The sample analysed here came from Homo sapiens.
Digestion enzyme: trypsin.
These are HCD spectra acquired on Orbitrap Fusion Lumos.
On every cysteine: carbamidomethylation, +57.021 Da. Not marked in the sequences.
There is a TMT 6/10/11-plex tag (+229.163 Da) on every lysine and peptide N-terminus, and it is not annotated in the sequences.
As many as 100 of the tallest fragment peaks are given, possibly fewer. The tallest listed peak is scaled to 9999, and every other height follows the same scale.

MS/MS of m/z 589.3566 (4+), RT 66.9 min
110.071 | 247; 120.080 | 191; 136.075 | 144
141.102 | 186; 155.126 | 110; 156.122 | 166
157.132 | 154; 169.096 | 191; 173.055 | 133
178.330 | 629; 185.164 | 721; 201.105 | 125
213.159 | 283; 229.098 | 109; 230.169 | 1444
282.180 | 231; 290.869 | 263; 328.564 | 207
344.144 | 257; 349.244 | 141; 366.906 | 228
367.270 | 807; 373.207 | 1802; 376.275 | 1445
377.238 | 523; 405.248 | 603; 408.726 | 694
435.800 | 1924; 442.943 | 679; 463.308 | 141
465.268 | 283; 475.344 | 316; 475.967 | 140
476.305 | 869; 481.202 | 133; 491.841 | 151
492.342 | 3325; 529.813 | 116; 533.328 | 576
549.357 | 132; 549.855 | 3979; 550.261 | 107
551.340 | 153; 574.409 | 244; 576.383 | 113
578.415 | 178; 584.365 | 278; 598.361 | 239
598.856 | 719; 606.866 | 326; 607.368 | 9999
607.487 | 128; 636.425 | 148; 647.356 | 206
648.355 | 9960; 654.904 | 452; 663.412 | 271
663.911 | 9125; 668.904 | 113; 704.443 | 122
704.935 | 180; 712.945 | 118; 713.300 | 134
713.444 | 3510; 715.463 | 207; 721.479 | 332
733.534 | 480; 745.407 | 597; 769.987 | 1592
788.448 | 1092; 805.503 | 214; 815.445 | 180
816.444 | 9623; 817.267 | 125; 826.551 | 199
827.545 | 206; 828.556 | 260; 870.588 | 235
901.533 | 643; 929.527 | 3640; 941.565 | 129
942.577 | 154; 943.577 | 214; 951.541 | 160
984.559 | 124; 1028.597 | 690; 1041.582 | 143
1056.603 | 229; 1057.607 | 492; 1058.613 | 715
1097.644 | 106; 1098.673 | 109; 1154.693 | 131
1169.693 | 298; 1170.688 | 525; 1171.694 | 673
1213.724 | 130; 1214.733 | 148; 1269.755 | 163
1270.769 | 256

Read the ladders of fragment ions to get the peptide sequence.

Precursor: m/z 589.3566; charge: 4+; neutral mass: 2353.397 Da.

y ions in order from the C-terminus, measured from water plus a proton (19.018):
y1 376.275: +357.257 = K(+229.16)
y2 733.534: +357.259 = K(+229.16)
y3 870.588: +137.054 = H
y? 1213.724: +343.136 = an open gap
From the last y ion up to MH+: 1140.68 = an open gap

b series (read from the N-terminus; start 1.007, a proton):
b1 377.238: +376.231 = F with the terminal +229.16
b2 476.305: +99.067 = V
b3 533.328: +57.023 = G
b4 648.355: +115.027 = D
b5 745.407: +97.052 = P
b6 816.444: +71.037 = A
b7 929.527: +113.083 = L/I
b8 1028.597: +99.070 = V

Between the cleavages of b 1028.597 and y 1213.724, by the precursor mass: 113.09 = L/I

Sequence with mass gaps: FVGDPALVL[343.136]HKK. L is written for L/I.

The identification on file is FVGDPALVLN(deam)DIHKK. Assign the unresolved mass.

343.136 Da is N(deam)DI, whose residues add up to 343.138.
Whole peptide: calculated 2353.398 Da, measured 2353.397.

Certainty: confident
Assignments: 607.368 y6++, 648.355 b4, 816.444 b6, 663.911 y7++, 549.855 y5++, 929.527 b7, 713.444 y8++, 492.342 y4++, 435.800 y3++, 769.987 y9++, 376.275 y1, 230.169 whole tag, 788.448 a6, 476.305 b2, 367.270 y2++, 185.164 internal-LV-CO, 598.856 y6-NH3++, 1028.597 b8, 442.943 y7+++, 901.533 a7, 405.248 y6+++, 745.407 b5, 533.328 b3, 377.238 b1, 733.534 y2, 654.904 y7-H2O++, 213.159 internal-LV, 290.869 y3+++, 344.144 internal-LN(deam)D, 110.071 imm(H), 598.361 y6-H2O++, 870.588 y3, 282.180 internal-PAL, 366.906 y5+++, 805.503 y10++, 328.564 y4+++, 120.080 imm(F), 169.096 internal-PA, 141.102 internal-PA-CO, 704.935 y8-NH3++, 1214.733 y6 iso1, 349.244 a1, 475.967 y8+++, 173.055 internal-GD, 481.202 internal-N(deam)DIH, 1213.724 y6, 704.443 y8-H2O++